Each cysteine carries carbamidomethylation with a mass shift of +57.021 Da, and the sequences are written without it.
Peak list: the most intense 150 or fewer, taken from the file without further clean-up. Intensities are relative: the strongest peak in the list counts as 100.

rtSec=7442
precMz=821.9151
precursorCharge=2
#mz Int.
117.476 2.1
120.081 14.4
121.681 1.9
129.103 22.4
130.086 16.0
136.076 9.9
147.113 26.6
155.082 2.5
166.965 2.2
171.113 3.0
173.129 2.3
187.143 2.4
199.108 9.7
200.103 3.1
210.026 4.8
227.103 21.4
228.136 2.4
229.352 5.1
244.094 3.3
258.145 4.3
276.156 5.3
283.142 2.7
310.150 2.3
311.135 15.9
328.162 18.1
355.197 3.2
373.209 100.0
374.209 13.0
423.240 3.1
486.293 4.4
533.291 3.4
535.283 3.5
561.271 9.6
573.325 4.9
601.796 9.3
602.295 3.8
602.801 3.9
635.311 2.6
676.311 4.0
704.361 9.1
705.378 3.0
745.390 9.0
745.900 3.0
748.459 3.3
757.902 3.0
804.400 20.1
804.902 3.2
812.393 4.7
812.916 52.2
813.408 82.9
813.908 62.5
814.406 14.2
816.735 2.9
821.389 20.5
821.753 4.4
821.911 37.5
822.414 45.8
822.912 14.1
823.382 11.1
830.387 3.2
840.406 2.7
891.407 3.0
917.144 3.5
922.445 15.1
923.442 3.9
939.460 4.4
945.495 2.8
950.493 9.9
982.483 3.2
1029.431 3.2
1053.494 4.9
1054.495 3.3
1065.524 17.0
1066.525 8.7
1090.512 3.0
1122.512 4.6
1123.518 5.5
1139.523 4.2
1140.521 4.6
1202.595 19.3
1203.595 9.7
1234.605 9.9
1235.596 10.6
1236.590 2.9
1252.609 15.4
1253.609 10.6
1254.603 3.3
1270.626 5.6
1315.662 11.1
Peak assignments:
mz,ion
373.21,y3
813.41,prec-NH3^2
813.91,prec-NH3^2 13C
812.92,prec-H2O^2
147.11,y1
129.10,y1-H2O
227.10,internal-PE
1202.60,y10
328.16,b3
1065.52,y9
130.09,y1-NH3
311.14,b3-NH3
1252.61,b11-H2O
922.45,b8-NH3
120.08,immonium F
814.41,prec-NH3^2 13C2
374.21,y3 13C
1315.66,y11
1253.61,b11-H2O 13C
950.49,y8
199.11,internal-PE-CO
1203.60,y10 13C
561.27,b5-NH3
601.80,y10^2
704.36,y6
1066.53,y9 13C
1270.63,b11
276.16,y2
573.33,y5
1053.49,b9-NH3
1140.52,b10-NH3
486.29,y4
939.46,b8
258.15,y2-H2O
1139.52,b10-H2O
676.31,b6-NH3
923.44,b8-NH3 13C
602.80,y10^2 13C2
602.30,y10^2 13C
1254.60,b11-H2O 13C2
1054.50,b9-NH3 13C
355.20,y3-H2O
200.10,b2
423.24,b4-H2O
840.41,b7
310.15,b3-H2O
Putative peptide: QAQLHDFVMSLPEK, probability 99%
Modified residues: none
Elemental formula: C73H115N19O22S
Calculated mass: 1641.8185 Da
Precursor error: -1.7 ppm
Intensity explained: 70%
Bonds covered: 12 of 13
Source protein: Bile salt export pump (Abcb11, Q9QY30)
Protein positions: 1194-1207
Species: Mus musculus

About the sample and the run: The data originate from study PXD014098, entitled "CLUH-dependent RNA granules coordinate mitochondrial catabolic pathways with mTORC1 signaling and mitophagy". Organism of origin: Mus musculus. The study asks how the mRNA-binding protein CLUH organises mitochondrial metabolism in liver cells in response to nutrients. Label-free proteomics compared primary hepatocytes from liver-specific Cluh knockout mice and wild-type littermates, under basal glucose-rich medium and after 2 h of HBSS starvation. Protein cleavage by trypsin. Run on Q Exactive, fragmented with HCD.